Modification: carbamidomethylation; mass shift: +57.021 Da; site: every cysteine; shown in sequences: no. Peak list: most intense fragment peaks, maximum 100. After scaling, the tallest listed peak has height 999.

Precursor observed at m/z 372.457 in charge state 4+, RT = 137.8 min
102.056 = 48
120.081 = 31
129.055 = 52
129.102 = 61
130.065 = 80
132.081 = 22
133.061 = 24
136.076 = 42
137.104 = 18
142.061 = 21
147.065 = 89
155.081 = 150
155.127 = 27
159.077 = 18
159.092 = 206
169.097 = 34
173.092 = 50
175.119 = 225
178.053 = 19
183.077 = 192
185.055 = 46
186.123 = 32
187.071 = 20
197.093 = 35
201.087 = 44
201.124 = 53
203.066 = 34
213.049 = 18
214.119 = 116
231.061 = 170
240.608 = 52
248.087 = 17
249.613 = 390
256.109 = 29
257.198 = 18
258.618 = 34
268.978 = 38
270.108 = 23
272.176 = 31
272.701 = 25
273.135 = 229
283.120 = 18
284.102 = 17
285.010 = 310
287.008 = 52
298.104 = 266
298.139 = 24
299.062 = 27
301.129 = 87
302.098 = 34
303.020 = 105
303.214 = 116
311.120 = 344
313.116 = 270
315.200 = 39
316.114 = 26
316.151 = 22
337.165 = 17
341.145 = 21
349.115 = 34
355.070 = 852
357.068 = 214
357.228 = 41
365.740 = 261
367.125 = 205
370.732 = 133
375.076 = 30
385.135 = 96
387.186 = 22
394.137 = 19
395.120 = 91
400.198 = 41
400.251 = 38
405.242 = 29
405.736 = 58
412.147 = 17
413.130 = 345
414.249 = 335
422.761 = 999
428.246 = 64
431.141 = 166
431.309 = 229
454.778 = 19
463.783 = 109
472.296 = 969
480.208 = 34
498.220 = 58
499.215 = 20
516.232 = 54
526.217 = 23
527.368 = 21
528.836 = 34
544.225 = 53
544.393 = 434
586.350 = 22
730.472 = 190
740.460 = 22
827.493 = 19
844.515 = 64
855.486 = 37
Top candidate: EADDIVNWLKKR (prob. 0.99)
Calculated mass: 1485.7940 Da
Intensity explained: 57%
Backbone bonds with an ion: 10 of 11
Protein match: Protein disulfide-isomerase (P4HB, P07237)
Position in protein: 121-132
Measured neutral mass: 1485.799 Da
Order not shown by the fragments: E1-A2
Annotation: 102.056 -> a(1), 159.077 -> int AD-CO, 159.092 -> W immonium, 173.092 -> a(2), 175.119 -> y(1), 183.077 -> b(2)-H2O, 186.123 -> int VN-CO, 187.071 -> int AD, 201.087 -> b(2), 203.066 -> int DD-CO, 214.119 -> int VN, 231.061 -> int DD, 257.198 -> int KK, 272.701 -> y(4)²⁺, 273.135 -> int NW-CO, 298.104 -> b(3)-H2O, 301.129 -> int NW, 302.098 -> int ADD, 303.214 -> y(2), 315.200 -> y(7)³⁺, 316.114 -> b(3), 357.228 -> y(5)-NH3²⁺, 365.740 -> y(5)²⁺, 400.198 -> int VNW, 413.130 -> b(4)-H2O, 414.249 -> y(6)-NH3²⁺, 422.761 -> y(6)²⁺, 431.141 -> b(4), 431.309 -> y(3), 463.783 -> y(7)-NH3²⁺, 472.296 -> y(7)²⁺, 516.232 -> a(5), 526.217 -> b(5)-H2O, 527.368 -> y(4)-NH3, 528.836 -> y(8)²⁺, 544.225 -> b(5), 544.393 -> y(4), 586.350 -> y(9)²⁺, 730.472 -> y(5), 827.493 -> y(6)-NH3, 844.515 -> y(6)

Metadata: The sample was prepared from Homo sapiens. Sample conditions: material: breast tumour tissue (FFPE) spiked with super-SILAC mix. enzyme=trypsin. The fragments were produced by HCD.